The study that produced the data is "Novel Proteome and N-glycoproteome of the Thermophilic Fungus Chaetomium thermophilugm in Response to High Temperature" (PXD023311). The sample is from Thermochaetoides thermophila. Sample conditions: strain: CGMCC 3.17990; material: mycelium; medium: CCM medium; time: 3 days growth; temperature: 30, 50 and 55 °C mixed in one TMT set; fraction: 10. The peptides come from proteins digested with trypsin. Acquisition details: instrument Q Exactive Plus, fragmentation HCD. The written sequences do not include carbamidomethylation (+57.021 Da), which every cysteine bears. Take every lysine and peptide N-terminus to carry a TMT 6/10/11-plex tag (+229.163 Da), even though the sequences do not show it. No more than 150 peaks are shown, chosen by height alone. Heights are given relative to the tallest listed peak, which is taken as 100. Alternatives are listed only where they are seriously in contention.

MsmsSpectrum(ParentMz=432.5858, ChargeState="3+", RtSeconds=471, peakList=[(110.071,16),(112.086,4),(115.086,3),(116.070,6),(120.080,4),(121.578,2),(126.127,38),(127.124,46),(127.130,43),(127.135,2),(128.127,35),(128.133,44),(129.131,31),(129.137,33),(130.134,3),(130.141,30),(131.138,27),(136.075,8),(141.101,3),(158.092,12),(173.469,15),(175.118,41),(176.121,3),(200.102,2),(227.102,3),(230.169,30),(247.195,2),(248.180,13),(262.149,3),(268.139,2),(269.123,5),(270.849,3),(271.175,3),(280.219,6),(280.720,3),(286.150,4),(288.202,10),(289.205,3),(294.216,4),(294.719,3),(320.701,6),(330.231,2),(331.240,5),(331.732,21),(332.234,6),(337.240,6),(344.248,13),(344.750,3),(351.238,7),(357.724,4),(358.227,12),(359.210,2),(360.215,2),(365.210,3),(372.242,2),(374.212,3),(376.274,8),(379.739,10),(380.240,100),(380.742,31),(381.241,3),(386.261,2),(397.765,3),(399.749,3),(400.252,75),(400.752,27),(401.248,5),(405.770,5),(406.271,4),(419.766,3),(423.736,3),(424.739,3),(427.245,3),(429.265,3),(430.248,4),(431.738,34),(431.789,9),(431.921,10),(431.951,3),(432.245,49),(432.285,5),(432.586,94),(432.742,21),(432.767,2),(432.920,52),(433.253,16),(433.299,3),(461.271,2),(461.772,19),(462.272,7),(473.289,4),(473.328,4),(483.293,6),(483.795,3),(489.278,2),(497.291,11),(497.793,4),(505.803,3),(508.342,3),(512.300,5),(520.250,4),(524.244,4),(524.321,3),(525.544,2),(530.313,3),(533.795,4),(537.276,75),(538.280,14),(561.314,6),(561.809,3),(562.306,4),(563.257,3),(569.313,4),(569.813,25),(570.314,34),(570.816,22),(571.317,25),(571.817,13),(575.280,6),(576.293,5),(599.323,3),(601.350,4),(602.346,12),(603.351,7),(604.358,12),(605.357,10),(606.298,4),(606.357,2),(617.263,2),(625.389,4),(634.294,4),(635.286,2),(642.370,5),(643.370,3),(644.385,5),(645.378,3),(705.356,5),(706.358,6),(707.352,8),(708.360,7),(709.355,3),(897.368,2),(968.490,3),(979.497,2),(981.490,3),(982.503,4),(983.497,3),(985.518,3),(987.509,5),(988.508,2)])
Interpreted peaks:
y1	175.118
y3	374.212
y4	537.276
b1++	294.216
b3++	380.240
b4++	461.772
b5++	497.291
b6++	561.314
y1-NH3	158.092
y2-NH3	286.150
y4-NH3	520.250
p+++	432.586
imm R-NH3	112.086
imm Y	136.075
tag ion	230.169
reporter ion	126.127
reporter ion	127.124
reporter ion	127.130
reporter ion	127.135
reporter ion	128.127
reporter ion	128.133
reporter ion	129.131
reporter ion	129.137
reporter ion	130.134
reporter ion	130.141
reporter ion	131.138
y1 isotope	176.121
b1++ isotope	294.719
b3++ isotope	380.742
b3++ 2nd isotope	381.241
p+++ isotope	432.920
p+++ 2nd isotope	433.253
b4++ isotope	462.272
b5++ isotope	497.793
y4 isotope	538.280
Top hit: KGN[Deamidated]YAQR 95%
Mods: deamidation on N3 | Theoretical neutral mass: 1294.7399 Da | Precursor error: -3.4 ppm | Bonds covered: 5 of 6 | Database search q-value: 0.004 | Protein match: Histone H2A (CTHT_0048200, G0SAY1) | Residues: 38-44 | Species: Chaetomium thermophilum | Precursor neutral mass: 1294.736 Da | Order not shown by the fragments: G2-N3